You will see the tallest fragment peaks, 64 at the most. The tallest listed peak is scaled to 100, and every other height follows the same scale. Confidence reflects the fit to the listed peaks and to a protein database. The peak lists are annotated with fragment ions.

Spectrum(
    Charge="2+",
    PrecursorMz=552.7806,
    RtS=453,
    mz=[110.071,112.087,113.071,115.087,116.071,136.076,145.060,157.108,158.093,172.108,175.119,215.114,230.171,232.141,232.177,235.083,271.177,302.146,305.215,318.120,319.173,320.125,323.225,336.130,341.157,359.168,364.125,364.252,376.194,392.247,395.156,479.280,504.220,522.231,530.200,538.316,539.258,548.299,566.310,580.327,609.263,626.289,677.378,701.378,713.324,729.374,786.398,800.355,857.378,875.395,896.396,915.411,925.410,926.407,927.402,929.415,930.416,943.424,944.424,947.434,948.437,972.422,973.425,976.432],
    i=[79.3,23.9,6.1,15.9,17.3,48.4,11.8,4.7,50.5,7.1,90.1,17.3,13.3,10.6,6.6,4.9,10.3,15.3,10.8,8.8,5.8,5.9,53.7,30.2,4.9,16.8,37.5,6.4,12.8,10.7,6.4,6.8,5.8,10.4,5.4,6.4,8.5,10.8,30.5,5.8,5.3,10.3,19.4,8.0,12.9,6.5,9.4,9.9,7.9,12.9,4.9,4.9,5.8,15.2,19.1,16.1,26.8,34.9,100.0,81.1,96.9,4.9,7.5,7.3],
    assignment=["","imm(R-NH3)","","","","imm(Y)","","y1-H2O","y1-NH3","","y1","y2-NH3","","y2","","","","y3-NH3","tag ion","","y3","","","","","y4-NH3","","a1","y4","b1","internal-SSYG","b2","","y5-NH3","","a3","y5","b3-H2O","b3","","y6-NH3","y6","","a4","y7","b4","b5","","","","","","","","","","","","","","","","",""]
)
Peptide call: [TMTpro]-SSSYGSGR - 0.99
Formula: C39[13C]7H74N12[15N]2O17
Theoretical neutral mass: 1103.5532 Da
Intensity explained: 36%
Bond coverage: 7 of 7
Neutral mass: 1103.547 Da
Termini: one end was not made by the enzyme
Residues the ladder does not order: none

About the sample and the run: The sample was obtained from Homo sapiens. Experimental condition: strain: LNCaP; material: nuclear lysate. The enzyme used for digestion was trypsin. MS/MS on Orbitrap Exploris 480, fragmentation by HCD.